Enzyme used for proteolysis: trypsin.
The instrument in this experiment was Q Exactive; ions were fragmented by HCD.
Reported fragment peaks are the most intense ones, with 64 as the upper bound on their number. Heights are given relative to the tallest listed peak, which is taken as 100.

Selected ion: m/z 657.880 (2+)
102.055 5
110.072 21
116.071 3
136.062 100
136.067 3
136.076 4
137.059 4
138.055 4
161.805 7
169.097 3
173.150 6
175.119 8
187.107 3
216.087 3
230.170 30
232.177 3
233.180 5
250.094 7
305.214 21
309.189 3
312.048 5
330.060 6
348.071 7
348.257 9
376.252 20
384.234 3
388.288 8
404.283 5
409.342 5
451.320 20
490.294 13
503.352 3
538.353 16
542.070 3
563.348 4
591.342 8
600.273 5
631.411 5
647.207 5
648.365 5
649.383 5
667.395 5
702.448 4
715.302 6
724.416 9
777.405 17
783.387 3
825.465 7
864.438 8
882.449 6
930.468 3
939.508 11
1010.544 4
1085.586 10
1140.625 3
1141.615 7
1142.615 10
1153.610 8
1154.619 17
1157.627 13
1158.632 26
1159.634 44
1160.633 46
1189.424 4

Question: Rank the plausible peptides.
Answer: [+304.2071]-ANTGESK[+304.2071], confident

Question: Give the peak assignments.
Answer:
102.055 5 imm(E)
110.072 21 n/a
116.071 3 n/a
136.062 100 n/a
136.067 3 n/a
136.076 4 n/a
137.059 4 n/a
138.055 4 n/a
161.805 7 n/a
169.097 3 n/a
173.150 6 n/a
175.119 8 n/a
187.107 3 n/a
216.087 3 n/a
230.170 30 n/a
232.177 3 n/a
233.180 5 n/a
250.094 7 n/a
305.214 21 cleaved tag
309.189 3 n/a
312.048 5 n/a
330.060 6 n/a
348.071 7 n/a
348.257 9 a1+
376.252 20 b1+
384.234 3 n/a
388.288 8 n/a
404.283 5 n/a
409.342 5 n/a
451.320 20 y1+
490.294 13 b2+
503.352 3 n/a
538.353 16 y2+
542.070 3 n/a
563.348 4 a3+
591.342 8 b3+
600.273 5 n/a
631.411 5 n/a
647.207 5 n/a
648.365 5 b4+
649.383 5 y3-H2O+
667.395 5 y3+
702.448 4 n/a
715.302 6 n/a
724.416 9 y4+
777.405 17 b5+
783.387 3 n/a
825.465 7 y5+
864.438 8 b6+
882.449 6 n/a
930.468 3 n/a
939.508 11 y6+
1010.544 4 n/a
1085.586 10 n/a
1140.625 3 n/a
1141.615 7 n/a
1142.615 10 n/a
1153.610 8 n/a
1154.619 17 n/a
1157.627 13 n/a
1158.632 26 n/a
1159.634 44 n/a
1160.633 46 n/a
1189.424 4 n/a